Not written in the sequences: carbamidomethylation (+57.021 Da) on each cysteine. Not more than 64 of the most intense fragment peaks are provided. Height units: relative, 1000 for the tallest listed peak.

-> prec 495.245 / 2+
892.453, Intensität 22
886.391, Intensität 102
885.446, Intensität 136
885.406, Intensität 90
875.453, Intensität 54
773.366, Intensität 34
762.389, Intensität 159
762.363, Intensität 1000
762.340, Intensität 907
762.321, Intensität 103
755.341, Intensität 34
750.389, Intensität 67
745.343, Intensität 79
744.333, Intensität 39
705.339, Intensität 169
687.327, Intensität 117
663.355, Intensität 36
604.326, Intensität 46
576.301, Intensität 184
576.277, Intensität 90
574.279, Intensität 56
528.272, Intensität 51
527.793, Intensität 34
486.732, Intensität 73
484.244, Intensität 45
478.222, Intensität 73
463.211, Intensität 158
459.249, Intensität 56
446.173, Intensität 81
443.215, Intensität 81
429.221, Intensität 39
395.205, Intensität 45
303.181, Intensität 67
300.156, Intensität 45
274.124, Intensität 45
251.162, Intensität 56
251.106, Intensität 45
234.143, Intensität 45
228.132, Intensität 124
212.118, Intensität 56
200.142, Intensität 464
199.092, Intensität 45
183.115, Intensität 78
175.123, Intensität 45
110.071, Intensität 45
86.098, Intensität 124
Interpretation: NLGELCQR (confident, 99%)
Modified residues: only the fixed ones
Molecular formula: C39H68N14O14S
Calculated mass: 988.4760 Da
Bonds covered: 7 of 7
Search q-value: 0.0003
Order not shown by the fragments: none
Annotation: [(762.36, "y6"), (200.14, "a2"), (576.30, "y4"), (705.34, "y5"), (463.21, "y3"), (228.13, "b2"), (86.10, "Imm-L/I"), (687.33, "b6"), (745.34, "y6-NH3"), (486.73, "p-NH3^2"), (303.18, "y2"), (875.45, "y7"), (175.12, "y1"), (274.12, "internal-LC"), (300.16, "internal-LGE"), (429.22, "y7-H2O^2"), (744.33, "y6-H2O")]

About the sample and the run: The origin of the sample is Homo sapiens. Experimental condition: strain: TIG-120; material: dermal fibroblast cells. The digestion used trypsin. Run on TripleTOF 5600.